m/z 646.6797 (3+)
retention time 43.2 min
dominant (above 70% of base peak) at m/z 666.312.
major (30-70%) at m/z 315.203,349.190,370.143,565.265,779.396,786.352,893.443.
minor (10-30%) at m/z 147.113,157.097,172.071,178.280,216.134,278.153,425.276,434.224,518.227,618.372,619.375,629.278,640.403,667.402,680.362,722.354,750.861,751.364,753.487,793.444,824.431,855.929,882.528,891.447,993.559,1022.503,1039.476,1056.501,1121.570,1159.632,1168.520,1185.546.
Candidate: SKPLTLLEYNLTMDTAK [very high]
Calculated mass: 1937.0180 Da; Error: -0.4 ppm; Share of listed intensity explained: 49%; Backbone bonds with an ion: 11 of 16; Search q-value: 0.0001; Observed mass: 1937.017 Da; Residues the ladder does not order: S1-K2, L4-L6, D14-A16
Peak labels: {"147.113": "y1", "157.097": "b3++", "216.134": "b2", "425.276": "int. PLTL", "434.224": "y4", "565.265": "y5", "640.403": "b6", "666.312": "y6", "667.402": "int. PLTLLE", "753.487": "b7", "779.396": "y7", "882.528": "b8", "893.443": "y8", "1039.476": "y9-NH3", "1056.501": "y9", "1159.632": "b10", "1168.520": "y10-NH3", "1185.546": "y10"}

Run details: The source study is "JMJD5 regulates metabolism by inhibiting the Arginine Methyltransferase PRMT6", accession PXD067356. The study covers Homo sapiens and Mus musculus. Recorded for this sample: genotype: JMJD5 wild type. Protease for the digest: trypsin. The fragmentation method was HCD, and the measurements were made on Orbitrap Fusion Lumos.